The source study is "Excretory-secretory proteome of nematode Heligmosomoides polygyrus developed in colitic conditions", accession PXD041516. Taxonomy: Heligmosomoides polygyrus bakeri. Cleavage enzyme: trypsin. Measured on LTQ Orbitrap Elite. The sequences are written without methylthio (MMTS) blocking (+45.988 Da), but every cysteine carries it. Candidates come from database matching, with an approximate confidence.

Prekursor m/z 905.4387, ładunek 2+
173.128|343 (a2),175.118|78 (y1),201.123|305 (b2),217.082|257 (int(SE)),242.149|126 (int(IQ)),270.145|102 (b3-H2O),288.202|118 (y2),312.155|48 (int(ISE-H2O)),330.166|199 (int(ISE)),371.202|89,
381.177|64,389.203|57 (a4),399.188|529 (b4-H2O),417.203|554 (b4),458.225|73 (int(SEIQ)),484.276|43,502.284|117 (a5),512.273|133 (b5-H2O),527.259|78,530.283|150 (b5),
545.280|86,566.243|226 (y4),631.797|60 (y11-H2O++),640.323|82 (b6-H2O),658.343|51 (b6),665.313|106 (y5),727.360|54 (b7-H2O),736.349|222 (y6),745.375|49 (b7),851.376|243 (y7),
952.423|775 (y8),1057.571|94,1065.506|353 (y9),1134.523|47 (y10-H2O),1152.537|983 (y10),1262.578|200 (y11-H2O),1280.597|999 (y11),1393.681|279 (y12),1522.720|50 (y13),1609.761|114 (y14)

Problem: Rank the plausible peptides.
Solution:
  SISEIQSLTDAVCELR, firm

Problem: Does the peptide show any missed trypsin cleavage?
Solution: None present.